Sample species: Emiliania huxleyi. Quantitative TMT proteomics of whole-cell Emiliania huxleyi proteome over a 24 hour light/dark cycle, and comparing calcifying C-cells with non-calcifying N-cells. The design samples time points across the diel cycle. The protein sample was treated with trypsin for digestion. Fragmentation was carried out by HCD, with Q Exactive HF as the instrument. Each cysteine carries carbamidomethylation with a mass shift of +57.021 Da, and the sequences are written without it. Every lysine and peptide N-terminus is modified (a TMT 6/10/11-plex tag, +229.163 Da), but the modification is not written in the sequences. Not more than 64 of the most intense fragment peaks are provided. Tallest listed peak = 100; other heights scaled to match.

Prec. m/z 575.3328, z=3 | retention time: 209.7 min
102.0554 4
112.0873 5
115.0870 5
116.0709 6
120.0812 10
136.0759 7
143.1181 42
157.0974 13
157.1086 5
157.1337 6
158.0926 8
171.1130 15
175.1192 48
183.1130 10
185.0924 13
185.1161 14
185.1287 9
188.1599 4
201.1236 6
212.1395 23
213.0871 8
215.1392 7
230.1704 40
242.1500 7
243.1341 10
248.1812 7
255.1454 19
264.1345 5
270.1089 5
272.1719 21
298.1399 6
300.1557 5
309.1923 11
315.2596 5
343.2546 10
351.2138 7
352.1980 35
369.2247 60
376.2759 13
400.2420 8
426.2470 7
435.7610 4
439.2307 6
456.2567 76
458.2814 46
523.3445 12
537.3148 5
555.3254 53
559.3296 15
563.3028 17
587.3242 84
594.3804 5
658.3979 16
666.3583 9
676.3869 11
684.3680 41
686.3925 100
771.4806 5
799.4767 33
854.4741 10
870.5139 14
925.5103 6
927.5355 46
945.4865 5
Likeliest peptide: LDEVLAGIEVSPPR (high, 99%)
Modified residues: only the fixed ones
Molecular formula: C74[13C]4H131N18[15N]O24
Mass error: +2.7 ppm
Matched intensity: 83%
Cleavages seen: 13 of 13
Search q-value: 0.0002
Observed mass: 1722.977 Da
Order not fixed by the main ion series: none
Identified fragments:
- b4+, 686.3925
- b3+, 587.3242
- y4+, 456.2567
- y3+, 369.2247
- y5+, 555.3254
- y1+, 175.1192
- b2+, 458.2814
- b7+, 927.5355
- internal GI-CO, 143.1181
- y6+, 684.3680
- tag ion, 230.1704
- y3-NH3+, 352.1980
- b5+, 799.4767
- y2+, 272.1719
- y2-NH3+, 255.1454
- a4+, 658.3979
- a3+, 559.3296
- internal GI, 171.1130
- b6+, 870.5139
- y3++, 185.1161
- internal SP-CO, 157.0974
- internal SP, 185.0924
- internal IE, 243.1341
- y8+, 854.4741
- b1+, 343.2546
- internal LA, 185.1287
- y6-H2O+, 666.3583
- y1-NH3+, 158.0926
- internal LAG, 242.1500
- internal IE-CO, 215.1392
- y3-H2O+, 351.2138
- y9+, 925.5103
- y4-NH3+, 439.2307
- internal LA-CO, 157.1337
- a5+, 771.4806
- a1+, 315.2596
- y1-H2O+, 157.1086
- internal GIE, 300.1557
- imm. R-NH3, 112.0873
- y5-H2O+, 537.3148
- imm. E, 102.0554